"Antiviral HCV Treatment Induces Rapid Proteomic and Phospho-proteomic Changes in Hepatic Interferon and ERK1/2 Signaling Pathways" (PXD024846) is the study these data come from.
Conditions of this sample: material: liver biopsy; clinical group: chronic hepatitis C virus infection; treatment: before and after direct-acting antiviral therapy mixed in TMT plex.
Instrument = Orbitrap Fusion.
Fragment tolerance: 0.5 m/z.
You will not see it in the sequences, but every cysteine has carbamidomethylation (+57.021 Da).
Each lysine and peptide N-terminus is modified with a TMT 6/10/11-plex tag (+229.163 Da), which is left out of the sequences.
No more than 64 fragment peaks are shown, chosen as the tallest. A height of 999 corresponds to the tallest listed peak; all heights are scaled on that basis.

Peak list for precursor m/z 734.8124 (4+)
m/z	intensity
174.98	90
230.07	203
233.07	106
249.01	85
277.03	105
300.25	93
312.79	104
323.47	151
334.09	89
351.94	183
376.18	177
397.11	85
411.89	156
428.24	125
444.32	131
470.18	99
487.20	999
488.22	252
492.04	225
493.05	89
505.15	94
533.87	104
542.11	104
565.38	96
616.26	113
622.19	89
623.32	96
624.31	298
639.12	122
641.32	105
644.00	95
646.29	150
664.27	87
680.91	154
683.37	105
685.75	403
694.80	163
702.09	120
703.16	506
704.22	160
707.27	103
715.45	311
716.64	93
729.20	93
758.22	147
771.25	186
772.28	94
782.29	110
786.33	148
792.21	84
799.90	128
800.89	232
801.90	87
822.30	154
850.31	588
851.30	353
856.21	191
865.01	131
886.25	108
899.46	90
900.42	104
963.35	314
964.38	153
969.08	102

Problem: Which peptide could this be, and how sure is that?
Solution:
1) DM[+15.9949]PGGFLFEGLS[+79.9663]DDEDDFHPNTR | 0.99

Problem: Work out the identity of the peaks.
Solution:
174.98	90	y1
230.07	203	none
233.07	106	none
249.01	85	none
277.03	105	none
300.25	93	none
312.79	104	y5²⁺
323.47	151	none
334.09	89	none
351.94	183	none
376.18	177	none
397.11	85	none
411.89	156	none
428.24	125	none
444.32	131	none
470.18	99	y4-NH3
487.20	999	y4
488.22	252	y4 iso1
492.04	225	b2
493.05	89	b2 iso1
505.15	94	none
533.87	104	none
542.11	104	none
565.38	96	none
616.26	113	none
622.19	89	none
623.32	96	y10²⁺
624.31	298	y5
639.12	122	none
641.32	105	none
644.00	95	none
646.29	150	b4
664.27	87	none
680.91	154	y11²⁺
683.37	105	none
685.75	403	none
694.80	163	none
702.09	120	none
703.16	506	b5
704.22	160	b5 iso1
707.27	103	none
715.45	311	y12-H3PO4²⁺
716.64	93	none
729.20	93	none
758.22	147	none
771.25	186	y6
772.28	94	y6 iso1
782.29	110	none
786.33	148	none
792.21	84	none
799.90	128	none
800.89	232	none
801.90	87	none
822.30	154	none
850.31	588	b6
851.30	353	b6 iso1
856.21	191	none
865.01	131	none
886.25	108	y7
899.46	90	none
900.42	104	none
963.35	314	b7
964.38	153	b7 iso1
969.08	102	none

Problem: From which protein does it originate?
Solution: Ubiquitin-like protein 7 (UBL7, Q96S82), residues 219 to 241.